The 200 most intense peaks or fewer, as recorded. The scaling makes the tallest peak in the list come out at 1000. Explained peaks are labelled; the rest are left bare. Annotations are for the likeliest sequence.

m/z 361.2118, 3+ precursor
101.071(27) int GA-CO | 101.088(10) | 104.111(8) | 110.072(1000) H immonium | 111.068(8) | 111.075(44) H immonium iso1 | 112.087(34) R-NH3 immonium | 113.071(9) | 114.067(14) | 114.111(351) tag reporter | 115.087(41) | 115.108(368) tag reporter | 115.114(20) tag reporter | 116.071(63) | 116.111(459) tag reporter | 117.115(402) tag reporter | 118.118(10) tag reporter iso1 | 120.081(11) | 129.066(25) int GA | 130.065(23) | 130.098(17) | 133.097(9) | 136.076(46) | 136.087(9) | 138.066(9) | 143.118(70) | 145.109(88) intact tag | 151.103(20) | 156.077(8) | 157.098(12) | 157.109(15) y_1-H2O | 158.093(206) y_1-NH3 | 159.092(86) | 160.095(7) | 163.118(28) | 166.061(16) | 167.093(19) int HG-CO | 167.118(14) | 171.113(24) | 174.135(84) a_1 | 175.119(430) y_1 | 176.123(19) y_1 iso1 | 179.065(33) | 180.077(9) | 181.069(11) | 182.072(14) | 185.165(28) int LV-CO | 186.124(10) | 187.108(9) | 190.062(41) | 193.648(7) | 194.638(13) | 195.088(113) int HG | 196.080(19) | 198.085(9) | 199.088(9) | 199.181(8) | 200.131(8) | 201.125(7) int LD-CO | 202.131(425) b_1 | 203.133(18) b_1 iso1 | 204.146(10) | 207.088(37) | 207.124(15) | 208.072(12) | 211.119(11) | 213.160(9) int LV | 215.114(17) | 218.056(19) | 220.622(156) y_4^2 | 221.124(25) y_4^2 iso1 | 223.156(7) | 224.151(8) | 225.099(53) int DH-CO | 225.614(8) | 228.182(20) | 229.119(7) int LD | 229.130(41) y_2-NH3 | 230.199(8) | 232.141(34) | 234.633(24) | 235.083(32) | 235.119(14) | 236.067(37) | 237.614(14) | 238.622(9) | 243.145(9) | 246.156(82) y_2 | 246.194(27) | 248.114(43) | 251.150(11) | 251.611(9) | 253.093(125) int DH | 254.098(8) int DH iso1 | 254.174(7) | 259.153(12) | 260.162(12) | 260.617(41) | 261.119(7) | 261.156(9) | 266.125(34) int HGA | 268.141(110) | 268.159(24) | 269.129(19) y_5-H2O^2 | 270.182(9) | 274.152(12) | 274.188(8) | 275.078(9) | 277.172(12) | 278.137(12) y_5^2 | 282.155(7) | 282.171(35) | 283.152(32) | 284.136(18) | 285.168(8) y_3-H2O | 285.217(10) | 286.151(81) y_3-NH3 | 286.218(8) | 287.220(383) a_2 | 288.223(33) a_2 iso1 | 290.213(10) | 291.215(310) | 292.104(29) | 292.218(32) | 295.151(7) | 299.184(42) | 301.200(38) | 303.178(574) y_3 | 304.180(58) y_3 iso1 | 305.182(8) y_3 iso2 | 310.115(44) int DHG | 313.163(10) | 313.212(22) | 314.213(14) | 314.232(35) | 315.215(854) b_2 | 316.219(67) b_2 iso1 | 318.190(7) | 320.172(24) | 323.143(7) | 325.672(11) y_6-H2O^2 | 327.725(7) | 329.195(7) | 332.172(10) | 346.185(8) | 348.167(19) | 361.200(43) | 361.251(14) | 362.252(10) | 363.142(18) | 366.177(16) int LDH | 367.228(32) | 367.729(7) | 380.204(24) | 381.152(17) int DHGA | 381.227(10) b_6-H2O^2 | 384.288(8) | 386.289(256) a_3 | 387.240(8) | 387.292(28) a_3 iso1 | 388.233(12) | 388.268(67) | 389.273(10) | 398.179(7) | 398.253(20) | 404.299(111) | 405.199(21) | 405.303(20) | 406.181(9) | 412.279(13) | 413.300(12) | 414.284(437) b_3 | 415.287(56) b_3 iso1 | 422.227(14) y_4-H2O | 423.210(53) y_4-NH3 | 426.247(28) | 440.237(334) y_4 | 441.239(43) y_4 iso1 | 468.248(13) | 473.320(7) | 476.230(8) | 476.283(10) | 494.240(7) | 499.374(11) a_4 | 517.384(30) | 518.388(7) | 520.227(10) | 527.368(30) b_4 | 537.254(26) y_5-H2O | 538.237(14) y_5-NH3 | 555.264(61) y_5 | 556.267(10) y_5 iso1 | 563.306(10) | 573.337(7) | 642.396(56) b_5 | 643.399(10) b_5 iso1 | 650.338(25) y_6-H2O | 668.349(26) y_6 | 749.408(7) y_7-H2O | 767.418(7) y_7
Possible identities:
1. [iTRAQ4plex]-GLVLDHGAR: 99%
Elemental formula: C44[13C]3H80N15[15N]O13
Theoretical neutral mass: 1080.6162 Da
Bonds covered: 8 of 8
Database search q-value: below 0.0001
Residues whose order the peaks leave open: none

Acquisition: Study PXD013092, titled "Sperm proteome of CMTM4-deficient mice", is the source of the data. The sample was sourced from Mus musculus. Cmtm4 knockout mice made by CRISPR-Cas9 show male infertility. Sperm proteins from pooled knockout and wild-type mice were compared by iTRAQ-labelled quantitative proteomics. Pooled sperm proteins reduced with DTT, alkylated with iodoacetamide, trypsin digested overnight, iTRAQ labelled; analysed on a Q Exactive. The sample: material: sperm; itraq mix: Cmtm4 knockout and wild type. The enzyme used for digestion was trypsin. Acquisition instrument: Q Exactive.